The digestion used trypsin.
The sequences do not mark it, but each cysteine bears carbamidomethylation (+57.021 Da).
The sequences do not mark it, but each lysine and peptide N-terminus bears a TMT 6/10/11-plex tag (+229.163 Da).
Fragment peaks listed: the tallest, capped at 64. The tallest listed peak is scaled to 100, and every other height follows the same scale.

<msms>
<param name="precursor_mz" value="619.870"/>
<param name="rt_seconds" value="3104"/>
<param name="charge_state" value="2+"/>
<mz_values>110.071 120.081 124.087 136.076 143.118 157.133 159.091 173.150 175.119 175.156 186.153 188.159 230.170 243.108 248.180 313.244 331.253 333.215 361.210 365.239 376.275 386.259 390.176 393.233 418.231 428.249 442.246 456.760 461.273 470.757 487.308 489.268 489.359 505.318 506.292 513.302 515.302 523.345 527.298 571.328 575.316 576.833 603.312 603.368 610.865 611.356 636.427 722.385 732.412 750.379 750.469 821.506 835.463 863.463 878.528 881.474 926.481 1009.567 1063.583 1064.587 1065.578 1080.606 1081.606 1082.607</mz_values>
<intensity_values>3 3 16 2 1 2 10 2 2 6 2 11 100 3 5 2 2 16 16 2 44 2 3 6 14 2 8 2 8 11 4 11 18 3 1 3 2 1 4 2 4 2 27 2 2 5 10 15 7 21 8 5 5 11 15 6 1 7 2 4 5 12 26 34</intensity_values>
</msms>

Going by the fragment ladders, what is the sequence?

Precursor record: m/z 619.870 | charge 2+ | neutral mass 1237.725 Da.

Starting from water plus a proton (19.018), the y series reads from the C-terminus:
y1 376.275: +357.257 = K(+229.16)
y2 489.359: +113.084 = L/I
y3 636.427: +147.068 = F
y4 750.469: +114.042 = N
y5 821.506: +71.037 = A
y6 878.528: +57.022 = G
The gap from the last y ion to the whole peptide (MH+) is 360.20, which corresponds to M with the terminal +229.16

Reading from the N-terminal end, the b series starts at a proton (1.007):
b1 361.210: +360.203 = M with the terminal +229.16
b2 418.231: +57.021 = G
b3 489.268: +71.037 = A
b4 603.312: +114.044 = N
b5 750.379: +147.067 = F
b6 863.463: +113.084 = L/I
The last b ion falls 357.26 short of MH+ minus water, which corresponds to K(+229.16)

MGANFLK matches; calculated mass 1237.726 Da. Caveat: nothing in these steps tells L from I.

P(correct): 0.99
Peak annotations: imm(F) (120.081), intact tag (230.170), int(GAN) (243.108), a1 (333.215), b1 (361.210), y1 (376.275), int(GANF) (390.176), b2 (418.231), a3 (461.273), b3 (489.268), y2 (489.359), a4 (575.316), b4 (603.312), precursor-H2O++ (610.865), precursor-NH3++ (611.356), y3 (636.427), a5 (722.385), b5 (750.379), y4 (750.469), y5 (821.506), a6 (835.463), b6 (863.463), y6 (878.528)